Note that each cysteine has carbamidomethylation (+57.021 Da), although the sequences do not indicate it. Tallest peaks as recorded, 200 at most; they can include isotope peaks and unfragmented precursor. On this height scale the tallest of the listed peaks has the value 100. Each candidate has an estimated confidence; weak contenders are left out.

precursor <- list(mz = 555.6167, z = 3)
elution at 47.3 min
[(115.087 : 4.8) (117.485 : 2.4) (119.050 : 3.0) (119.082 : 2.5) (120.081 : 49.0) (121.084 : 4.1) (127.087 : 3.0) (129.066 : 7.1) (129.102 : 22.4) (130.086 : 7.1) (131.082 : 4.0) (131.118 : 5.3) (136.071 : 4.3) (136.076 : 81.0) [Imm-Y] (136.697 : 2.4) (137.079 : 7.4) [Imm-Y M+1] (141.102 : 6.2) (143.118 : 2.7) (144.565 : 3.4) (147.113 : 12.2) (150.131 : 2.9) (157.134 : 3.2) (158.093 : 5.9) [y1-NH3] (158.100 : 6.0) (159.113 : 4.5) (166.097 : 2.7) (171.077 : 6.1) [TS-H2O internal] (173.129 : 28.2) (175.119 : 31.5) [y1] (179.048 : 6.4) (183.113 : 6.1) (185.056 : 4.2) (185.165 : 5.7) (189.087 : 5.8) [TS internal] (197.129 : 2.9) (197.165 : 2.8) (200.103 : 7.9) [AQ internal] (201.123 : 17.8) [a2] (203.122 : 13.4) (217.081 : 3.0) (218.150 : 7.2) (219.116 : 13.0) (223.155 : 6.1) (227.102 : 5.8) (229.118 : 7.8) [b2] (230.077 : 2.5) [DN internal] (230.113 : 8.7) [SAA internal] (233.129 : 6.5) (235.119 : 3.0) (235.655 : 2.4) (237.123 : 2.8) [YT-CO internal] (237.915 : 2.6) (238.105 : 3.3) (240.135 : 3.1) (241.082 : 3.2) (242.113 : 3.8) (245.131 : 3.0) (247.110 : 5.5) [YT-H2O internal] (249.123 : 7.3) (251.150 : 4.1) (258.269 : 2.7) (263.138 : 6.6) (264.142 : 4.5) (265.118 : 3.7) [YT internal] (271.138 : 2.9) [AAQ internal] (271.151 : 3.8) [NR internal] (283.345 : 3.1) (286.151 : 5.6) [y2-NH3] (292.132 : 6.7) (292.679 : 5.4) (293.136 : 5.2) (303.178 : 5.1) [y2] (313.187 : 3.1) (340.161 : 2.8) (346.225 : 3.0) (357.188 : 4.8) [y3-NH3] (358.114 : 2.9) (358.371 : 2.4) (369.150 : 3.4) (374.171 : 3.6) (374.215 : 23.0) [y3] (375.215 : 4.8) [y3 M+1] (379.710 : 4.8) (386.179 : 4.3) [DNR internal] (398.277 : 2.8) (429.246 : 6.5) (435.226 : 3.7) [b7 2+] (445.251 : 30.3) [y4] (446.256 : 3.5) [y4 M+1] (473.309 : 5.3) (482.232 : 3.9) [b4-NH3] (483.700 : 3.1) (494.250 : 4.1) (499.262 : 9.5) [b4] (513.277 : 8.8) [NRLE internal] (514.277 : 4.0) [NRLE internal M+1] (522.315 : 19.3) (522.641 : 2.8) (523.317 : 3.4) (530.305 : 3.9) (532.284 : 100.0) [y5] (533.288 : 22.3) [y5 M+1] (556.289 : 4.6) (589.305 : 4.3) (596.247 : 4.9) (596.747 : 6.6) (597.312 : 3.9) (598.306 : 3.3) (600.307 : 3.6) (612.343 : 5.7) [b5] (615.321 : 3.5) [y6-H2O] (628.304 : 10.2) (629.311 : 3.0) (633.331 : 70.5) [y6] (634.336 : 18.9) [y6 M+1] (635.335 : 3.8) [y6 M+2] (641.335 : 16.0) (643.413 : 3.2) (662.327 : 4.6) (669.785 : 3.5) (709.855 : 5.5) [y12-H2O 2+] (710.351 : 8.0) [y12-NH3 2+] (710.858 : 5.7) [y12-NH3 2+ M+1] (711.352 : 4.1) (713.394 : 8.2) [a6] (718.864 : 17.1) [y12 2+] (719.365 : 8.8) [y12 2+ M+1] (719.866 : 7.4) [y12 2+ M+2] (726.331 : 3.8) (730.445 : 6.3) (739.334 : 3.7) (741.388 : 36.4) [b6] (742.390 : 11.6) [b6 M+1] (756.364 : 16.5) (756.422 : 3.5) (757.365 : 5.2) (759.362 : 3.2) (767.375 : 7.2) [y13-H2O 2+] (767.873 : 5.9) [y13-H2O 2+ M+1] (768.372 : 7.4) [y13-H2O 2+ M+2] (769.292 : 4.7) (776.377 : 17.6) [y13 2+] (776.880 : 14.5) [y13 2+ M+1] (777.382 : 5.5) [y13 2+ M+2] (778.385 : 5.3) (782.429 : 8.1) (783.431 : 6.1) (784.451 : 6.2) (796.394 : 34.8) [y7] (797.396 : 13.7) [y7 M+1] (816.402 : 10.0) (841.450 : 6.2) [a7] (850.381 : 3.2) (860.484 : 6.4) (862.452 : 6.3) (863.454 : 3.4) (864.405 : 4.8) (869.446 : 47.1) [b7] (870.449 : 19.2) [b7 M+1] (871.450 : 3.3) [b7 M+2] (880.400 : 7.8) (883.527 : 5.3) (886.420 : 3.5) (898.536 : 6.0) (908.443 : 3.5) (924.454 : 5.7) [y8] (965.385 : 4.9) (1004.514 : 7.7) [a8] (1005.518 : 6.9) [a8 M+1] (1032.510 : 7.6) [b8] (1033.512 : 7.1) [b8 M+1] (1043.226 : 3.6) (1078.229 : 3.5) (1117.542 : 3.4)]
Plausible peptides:
* IDNRLEQYTSAAQR - secure
PTMs: none | Molecular formula: C69H113N23O25 | Calculated monoisotopic mass: 1663.8278 Da | Error: +0.3 ppm | Backbone bonds with an ion: 12 of 13 | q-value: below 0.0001 | Source protein: Non-muscle caldesmon (cald1a, A0A8C4HGR1) | Protein positions: 495-508 | Protein's organism: Dicentrarchus labrax | Precursor neutral mass: 1663.828 Da | Residues whose order the peaks leave open: N3-R4

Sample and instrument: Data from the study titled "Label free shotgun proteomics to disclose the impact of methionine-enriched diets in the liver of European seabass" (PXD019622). Material from Dicentrarchus labrax was analysed. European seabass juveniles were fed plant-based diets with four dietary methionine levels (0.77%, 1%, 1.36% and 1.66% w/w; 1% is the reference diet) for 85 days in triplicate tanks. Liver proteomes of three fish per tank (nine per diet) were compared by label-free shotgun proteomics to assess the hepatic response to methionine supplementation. Recorded for this sample: material: liver; time: 85 days of feeding. Proteins were digested with trypsin. The spectra were recorded on Q Exactive.